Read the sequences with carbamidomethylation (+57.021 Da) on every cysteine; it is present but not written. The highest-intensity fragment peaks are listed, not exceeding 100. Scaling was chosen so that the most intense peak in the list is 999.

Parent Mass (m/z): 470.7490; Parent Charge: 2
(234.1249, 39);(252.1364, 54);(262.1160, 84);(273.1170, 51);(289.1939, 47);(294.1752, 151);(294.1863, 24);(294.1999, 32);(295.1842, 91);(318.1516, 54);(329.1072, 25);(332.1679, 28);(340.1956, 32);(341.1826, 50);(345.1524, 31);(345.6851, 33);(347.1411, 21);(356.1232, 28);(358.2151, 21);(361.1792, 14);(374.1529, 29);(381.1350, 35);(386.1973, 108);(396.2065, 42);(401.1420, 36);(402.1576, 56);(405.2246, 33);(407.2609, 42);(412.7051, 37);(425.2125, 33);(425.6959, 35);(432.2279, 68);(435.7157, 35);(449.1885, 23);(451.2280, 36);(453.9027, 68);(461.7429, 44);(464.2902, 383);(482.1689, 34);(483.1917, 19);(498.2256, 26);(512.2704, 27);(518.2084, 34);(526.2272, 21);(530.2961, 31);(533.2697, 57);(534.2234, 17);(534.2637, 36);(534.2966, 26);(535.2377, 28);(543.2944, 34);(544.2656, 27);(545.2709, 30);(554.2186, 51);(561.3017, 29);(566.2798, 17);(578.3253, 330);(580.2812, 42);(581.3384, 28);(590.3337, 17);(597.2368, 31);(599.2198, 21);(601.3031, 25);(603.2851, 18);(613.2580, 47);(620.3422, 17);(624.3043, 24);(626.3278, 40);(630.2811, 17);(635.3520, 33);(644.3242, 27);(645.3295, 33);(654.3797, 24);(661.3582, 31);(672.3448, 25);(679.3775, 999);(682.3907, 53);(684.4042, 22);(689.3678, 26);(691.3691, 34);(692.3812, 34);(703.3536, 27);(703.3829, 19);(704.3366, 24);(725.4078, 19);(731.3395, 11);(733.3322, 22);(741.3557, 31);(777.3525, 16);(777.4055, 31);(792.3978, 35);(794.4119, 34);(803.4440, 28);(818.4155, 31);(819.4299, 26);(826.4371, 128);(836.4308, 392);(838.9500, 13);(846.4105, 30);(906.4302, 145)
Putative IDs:
1. NFTNGIFK (very strong, 99%)
PTMs: none
Calculated monoisotopic mass: 939.4814 Da
Precursor mass error: +2.2 ppm
Cleavages seen: 6 of 7
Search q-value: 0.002
Cleavage: one end was not made by the enzyme
Order not fixed by the main ion series: F7-K8
Assigned peaks: {"y2": 294.1863, "y3": 407.2609, "y4": 464.2902, "y5": 578.3253, "y6": 679.3775, "y6++": 340.1956, "y7": 826.4371, "b2": 262.1160, "b5": 534.2234, "y5-NH3": 561.3017, "y6-H2O": 661.3582, "b3-H2O": 345.1524, "b6-NH3": 630.2811, "b7-NH3": 777.3525, "a2": 234.1249, "parent-H2O++": 461.7429, "TNG internal": 273.1170, "TNGI internal": 386.1973}

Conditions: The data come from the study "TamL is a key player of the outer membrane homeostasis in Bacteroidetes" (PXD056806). Source species: Flavobacterium johnsoniae. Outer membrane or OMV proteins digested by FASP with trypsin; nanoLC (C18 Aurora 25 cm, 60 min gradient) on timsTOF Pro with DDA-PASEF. Sample conditions: medium: CYE medium. Cleaved with trypsin. The spectra were recorded on timsTOF Pro.